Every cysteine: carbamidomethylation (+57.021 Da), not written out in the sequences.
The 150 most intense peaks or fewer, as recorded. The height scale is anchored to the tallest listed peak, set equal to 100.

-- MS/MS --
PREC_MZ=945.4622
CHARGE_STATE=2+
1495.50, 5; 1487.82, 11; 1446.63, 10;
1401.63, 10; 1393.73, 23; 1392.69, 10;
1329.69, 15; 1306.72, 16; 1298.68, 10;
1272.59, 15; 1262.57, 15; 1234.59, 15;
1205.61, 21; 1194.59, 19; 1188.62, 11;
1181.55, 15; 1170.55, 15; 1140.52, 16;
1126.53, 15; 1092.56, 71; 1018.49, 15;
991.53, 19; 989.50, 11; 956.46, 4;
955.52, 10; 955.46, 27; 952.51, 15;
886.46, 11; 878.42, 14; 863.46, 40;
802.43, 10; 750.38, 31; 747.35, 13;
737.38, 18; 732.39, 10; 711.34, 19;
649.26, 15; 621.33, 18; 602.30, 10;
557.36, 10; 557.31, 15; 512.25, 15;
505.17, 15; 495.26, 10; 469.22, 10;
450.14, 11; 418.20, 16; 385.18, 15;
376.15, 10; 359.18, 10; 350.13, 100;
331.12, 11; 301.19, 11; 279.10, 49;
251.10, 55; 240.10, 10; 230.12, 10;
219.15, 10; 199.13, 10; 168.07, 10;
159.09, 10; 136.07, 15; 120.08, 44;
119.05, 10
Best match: DYAFSTLTQLEM(ox)DLVK
ID confidence: 99%
Lower-ranked matches: -
Mods: oxidation on M12
Molecular formula: C84H132N18O29S
Theoretical neutral mass: 1888.9128 Da
Precursor mass error: -1.6 ppm
Matched intensity: 44%
Residues whose order the peaks leave open: D1-Y2, T6-L7, M12-K16
Fragment annotation: 621.33 is y5, 750.38 is y6, 863.46 is y7, 991.53 is y8, 1092.56 is y9, 1306.72 is y11, 1393.73 is y12, 279.10 is b2, 350.13 is b3, 1188.62 is y10-NH3, 251.10 is a2, 376.15 is M(ox)DL internal, 120.08 is Imm-F, 136.07 is Imm-Y

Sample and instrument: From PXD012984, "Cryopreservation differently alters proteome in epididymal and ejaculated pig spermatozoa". The sample material stems from Sus scrofa domesticus. Sample details: material: spermatozoa. Digest: trypsin. Instrument used: TripleTOF 5600.